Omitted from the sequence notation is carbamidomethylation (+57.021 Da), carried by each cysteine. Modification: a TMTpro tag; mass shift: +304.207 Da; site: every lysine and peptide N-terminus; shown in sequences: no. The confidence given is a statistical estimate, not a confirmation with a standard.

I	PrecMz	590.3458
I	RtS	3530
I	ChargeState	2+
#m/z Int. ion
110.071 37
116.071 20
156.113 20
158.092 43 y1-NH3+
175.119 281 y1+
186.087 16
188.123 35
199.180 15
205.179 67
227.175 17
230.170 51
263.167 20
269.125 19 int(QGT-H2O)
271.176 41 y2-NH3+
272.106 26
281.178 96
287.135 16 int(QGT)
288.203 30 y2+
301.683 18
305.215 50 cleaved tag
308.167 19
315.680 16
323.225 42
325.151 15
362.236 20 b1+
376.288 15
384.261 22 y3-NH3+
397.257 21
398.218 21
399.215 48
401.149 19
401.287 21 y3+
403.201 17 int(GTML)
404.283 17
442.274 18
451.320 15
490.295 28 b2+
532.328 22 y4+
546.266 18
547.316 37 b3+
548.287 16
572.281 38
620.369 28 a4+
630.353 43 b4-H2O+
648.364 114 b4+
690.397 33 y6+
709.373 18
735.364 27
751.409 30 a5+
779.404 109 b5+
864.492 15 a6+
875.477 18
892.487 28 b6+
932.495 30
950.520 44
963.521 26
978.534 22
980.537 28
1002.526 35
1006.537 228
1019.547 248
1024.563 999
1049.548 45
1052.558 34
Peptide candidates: {"GQGTMLLR": "almost certain, 99%"}
PTMs: only the fixed ones | Calculated monoisotopic mass: 1178.6766 Da | Mass error: +0.4 ppm | Cleavages seen: 7 of 7 | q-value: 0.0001 | Protein's organism: Mus musculus | Neutral mass: 1178.677 Da

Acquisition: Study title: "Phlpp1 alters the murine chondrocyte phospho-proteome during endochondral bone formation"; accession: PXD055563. The sample was prepared from Mus musculus. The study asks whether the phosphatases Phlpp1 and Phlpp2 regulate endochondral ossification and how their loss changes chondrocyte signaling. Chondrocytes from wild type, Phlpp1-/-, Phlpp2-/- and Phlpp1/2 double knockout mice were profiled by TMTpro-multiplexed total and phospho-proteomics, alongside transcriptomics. Experimental condition: material: chondrocytes; extract: total protein (unenriched); fraction: 07. Cleaved with trypsin. Spectra from Orbitrap Fusion Lumos.